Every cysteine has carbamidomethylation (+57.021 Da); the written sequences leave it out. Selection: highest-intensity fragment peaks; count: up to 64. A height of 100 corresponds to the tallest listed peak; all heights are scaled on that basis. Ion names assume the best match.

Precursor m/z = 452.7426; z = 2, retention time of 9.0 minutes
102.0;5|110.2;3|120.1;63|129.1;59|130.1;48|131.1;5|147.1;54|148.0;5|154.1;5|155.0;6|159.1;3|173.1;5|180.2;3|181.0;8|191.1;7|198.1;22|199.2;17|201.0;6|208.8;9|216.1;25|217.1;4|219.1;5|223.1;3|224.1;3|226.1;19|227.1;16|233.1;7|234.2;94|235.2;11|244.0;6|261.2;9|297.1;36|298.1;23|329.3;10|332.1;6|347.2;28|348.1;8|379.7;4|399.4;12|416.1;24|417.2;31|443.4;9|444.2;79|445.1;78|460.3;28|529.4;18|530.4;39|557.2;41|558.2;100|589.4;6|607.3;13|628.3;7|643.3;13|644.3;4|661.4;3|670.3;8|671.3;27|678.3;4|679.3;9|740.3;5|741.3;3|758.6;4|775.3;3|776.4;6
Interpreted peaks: 147.1 (y1), 234.2 (y2), 347.2 (y3), 460.3 (y4), 607.3 (y5), 678.3 (y6), 298.1 (b3), 558.2 (b5), 671.3 (b6), 129.1 (y1-H2O), 216.1 (y2-H2O), 589.4 (y5-H2O), 661.4 (y6-NH3), 775.3 (y7-H2O), 776.4 (y7-NH3), 740.3 (b7-H2O), 643.3 (a6), 120.1 (immonium F)
Candidates:
* [Gln->pyro-Glu]-QDAFLLSK | high, 99%
Backbone bonds with an ion: 6 of 7; Measured neutral mass: 903.471 Da; Order not fixed by the main ion series: Q1-D2

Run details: Enzymatic digestion was performed using trypsin. Tandem mass spectra were obtained on Orbitrap Fusion Lumos. Fragment m/z values are accurate only to about 0.5.